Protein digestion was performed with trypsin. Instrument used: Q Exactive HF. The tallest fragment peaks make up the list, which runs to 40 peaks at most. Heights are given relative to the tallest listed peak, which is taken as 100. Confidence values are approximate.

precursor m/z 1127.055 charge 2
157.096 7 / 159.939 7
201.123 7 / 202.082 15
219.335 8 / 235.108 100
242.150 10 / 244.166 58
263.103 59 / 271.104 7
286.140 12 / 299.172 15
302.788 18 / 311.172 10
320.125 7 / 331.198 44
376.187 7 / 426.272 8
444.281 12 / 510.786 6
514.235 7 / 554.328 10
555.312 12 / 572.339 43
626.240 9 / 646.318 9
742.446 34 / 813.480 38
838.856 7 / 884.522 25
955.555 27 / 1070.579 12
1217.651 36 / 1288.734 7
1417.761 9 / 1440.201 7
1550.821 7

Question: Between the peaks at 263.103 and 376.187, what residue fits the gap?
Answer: The gap comes to 113.084. The residue that fits is leucine or isoleucine (L/I), residue mass 113.084.

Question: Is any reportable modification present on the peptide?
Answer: No, nothing to report.

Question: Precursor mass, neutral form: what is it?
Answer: In daltons, 2252.095, from (m/z − 1.00728) × 2.

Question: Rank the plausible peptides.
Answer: DFLGDSNSSIFDAAAGIQLSPK
Estimated probability: 0.99

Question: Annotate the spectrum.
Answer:
int. SI	201.12
int. SN	202.08
a2	235.11
int. IQ	242.15
y2	244.17
b2	263.10
int. LGD	286.14
int. GIQ	299.17
y3	331.20
b3	376.19
y4-H2O	426.27
y4	444.28
y5-H2O	554.33
y5-NH3	555.31
y5	572.34
y7	742.45
y8	813.48
y9	884.52
y10	955.56
y11	1070.58
y12	1217.65
y14	1417.76